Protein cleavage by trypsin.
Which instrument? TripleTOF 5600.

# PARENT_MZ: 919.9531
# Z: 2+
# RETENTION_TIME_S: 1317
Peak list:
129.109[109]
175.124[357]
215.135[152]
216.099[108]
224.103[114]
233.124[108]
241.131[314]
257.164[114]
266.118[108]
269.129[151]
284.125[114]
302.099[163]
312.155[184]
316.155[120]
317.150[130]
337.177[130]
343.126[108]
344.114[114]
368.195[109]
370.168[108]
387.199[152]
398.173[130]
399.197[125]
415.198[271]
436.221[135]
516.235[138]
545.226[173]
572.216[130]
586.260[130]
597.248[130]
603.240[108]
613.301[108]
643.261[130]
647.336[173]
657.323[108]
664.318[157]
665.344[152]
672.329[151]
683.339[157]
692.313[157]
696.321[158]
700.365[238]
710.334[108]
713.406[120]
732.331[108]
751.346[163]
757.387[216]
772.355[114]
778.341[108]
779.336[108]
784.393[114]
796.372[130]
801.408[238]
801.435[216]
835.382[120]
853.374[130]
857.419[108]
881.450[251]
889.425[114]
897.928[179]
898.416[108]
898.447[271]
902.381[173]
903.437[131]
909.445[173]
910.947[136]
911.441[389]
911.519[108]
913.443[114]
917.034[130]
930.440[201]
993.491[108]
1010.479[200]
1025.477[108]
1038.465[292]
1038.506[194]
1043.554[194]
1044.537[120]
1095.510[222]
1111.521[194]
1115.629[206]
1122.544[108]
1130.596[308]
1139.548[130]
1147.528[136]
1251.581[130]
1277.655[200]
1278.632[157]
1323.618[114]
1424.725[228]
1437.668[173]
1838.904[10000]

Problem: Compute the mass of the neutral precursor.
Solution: M = (m/z − 1.00728) × 2 = 1837.892 Da.

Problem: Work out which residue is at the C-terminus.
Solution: Arginine, symbol R.

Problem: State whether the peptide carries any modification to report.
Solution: No reportable modification.

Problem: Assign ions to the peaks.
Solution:
y6: 700.365
y7 +T: 801.408
y9 +IE: 1043.554
y10 +S: 1130.596
y11 +F: 1277.655
y12 +F: 1424.725
b3 +REE: 415.198
b6 +FFS: 796.372
b7 +I: 909.445
b8 +E: 1038.506
b9 +T: 1139.548
b11 +PS: 1323.618
b12 +N: 1437.668
y2-17: 257.164
y6-17: 683.339
y7-17: 784.393
y8-17: 913.443
b2-17: 269.129
b3-17: 398.173
b4-17: 545.226
b5-17: 692.313
b6-18: 778.341
b6-17: 779.336
b12-18^2+: 710.334
a3: 387.199
parent-18^2+: 910.947
parent-17^2+: 911.441
parent: 1838.904

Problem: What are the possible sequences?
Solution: REEFFSIETPSNQVR (99%)

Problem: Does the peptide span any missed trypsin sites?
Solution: Cleavage was missed after R1, for a total of 1.

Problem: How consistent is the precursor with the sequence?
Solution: The m/z calculates to 919.9552, so the error is -2.3 ppm.